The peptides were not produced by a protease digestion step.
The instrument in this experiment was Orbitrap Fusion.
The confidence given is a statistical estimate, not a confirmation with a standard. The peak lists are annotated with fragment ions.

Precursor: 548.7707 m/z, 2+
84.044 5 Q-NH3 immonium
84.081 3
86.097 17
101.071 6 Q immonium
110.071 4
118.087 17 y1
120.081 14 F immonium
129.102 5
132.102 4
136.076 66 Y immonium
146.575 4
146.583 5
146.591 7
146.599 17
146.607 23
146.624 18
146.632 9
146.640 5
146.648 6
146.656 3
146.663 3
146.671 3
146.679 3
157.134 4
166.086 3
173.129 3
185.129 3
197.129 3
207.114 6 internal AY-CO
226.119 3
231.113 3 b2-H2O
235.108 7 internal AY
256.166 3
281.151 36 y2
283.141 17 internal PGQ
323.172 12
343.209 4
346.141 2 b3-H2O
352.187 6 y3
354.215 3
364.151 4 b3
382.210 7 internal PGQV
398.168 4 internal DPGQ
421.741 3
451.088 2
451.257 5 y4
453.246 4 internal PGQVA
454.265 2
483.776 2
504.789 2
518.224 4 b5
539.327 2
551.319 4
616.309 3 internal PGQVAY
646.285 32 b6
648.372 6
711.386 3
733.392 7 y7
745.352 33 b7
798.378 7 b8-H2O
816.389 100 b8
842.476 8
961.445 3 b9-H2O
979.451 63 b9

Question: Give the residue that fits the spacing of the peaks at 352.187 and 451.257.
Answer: The distance between the peaks is 99.070, which fits the residue mass of valine (V), 99.068.

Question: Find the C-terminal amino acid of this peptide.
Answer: V, that is, valine.

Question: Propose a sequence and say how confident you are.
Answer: FTDPGQVAYV
Posterior probability: 99%